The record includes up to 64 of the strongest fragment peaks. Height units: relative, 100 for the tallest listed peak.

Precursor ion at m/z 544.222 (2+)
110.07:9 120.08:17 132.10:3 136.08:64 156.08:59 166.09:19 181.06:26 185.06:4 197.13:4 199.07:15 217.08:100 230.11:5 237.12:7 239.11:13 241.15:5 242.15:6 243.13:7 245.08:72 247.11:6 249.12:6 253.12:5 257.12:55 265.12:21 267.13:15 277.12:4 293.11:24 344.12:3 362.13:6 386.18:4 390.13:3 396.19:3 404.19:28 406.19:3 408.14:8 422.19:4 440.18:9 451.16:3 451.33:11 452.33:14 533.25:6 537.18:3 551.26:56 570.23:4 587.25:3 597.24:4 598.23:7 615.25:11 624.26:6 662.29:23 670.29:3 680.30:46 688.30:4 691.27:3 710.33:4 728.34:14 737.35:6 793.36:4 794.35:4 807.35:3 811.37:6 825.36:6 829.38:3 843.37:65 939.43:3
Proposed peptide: DEYEFFTH - 0.99
Molecular formula: C51H62N10O17 | Calculated monoisotopic mass: 1086.4294 Da | Bond coverage: 6 of 7 | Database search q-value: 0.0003 | Protein: Phenylalanine-4-hydroxylase (PAH, P00439) | Protein positions: 75-82 | Protein's organism: Homo sapiens | Measured neutral mass: 1086.429 Da | Stretches of unproven order: D1-E2
Marked peaks:
156.08 y1+
257.12 y2+
404.19 y3+
551.26 y4+
680.30 y5+
843.37 y6+
422.19 y6++
245.08 b2+
408.14 b3+
537.18 b4+
239.11 y2-H2O+
386.18 y3-H2O+
533.25 y4-H2O+
662.29 y5-H2O+
825.36 y6-H2O+
390.13 b3-H2O+
217.08 a2+
249.12 int. FT
265.12 int. EY-CO
277.12 int. EF
293.11 int. EY
396.19 int. FFT
440.18 int. YEF
587.25 int. YEFF
110.07 Imm-H
120.08 Imm-F
136.08 Imm-Y

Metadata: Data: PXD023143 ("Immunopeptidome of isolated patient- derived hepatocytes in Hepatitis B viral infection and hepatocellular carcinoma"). Organism: Homo sapiens. Conditions of this sample: extract: HLA-I bound peptides (immunoprecipitation). Take into account that no protease digestion was applied to these peptides. Mass spectrometer Orbitrap Fusion Lumos, fragmentation HCD.